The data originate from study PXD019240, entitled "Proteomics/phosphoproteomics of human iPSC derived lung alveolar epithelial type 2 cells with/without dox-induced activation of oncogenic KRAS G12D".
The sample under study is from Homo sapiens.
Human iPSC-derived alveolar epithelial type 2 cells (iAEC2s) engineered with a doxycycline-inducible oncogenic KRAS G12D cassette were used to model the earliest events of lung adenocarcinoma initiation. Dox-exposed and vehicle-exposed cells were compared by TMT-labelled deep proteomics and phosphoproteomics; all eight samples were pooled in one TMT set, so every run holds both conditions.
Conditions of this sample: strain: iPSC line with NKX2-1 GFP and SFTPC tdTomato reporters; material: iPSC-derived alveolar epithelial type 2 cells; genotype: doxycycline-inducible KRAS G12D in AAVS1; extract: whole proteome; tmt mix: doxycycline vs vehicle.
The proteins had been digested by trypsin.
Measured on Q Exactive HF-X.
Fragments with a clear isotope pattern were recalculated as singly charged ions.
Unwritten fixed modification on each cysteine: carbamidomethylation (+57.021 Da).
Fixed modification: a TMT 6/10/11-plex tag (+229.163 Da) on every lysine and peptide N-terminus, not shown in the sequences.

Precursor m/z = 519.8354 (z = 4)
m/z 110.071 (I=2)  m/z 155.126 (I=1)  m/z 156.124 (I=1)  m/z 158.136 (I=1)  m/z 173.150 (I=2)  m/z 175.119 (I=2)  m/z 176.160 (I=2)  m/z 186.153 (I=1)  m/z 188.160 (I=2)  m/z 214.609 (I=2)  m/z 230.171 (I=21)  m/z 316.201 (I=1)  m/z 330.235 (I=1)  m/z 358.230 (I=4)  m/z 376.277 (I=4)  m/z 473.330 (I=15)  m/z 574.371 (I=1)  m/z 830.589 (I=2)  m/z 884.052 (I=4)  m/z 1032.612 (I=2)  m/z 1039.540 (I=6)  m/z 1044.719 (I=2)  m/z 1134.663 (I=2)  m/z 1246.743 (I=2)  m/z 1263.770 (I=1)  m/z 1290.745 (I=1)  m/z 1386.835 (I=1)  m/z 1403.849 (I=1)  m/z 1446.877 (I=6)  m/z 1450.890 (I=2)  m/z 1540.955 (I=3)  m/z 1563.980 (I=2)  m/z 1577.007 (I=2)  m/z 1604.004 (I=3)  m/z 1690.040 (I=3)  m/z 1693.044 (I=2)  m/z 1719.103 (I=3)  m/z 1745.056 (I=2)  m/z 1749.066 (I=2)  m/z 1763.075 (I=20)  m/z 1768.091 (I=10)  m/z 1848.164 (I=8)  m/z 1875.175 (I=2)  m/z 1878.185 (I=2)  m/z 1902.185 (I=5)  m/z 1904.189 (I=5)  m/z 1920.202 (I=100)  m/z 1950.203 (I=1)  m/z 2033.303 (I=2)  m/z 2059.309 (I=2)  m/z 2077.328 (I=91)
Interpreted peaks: {"tag ion": 230.171, "y2": 473.330, "b1": 358.230, "y1": 376.277, "b8": 1604.004, "y9": 1719.103, "y5": 1044.719, "b5": 1032.612, "y3": 830.589, "b7": 1246.743, "a1": 330.235}
Likeliest peptide: QSTKETLKPK
Confidence: strong
Alternative assignments: nothing close
PTMs: only the fixed ones
Elemental formula: C82[13C]16H170N18[15N]4O25
Monoisotopic mass: 2075.3126 Da
Mass error: -0.0 ppm
Explained intensity: 16%
Backbone bonds with an ion: 5 of 9
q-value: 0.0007
Protein match: Ankyrin-3 (ANK3, Q12955)
Neutral mass: 2075.312 Da
Residues whose order the peaks leave open: S2-E5, T6-L7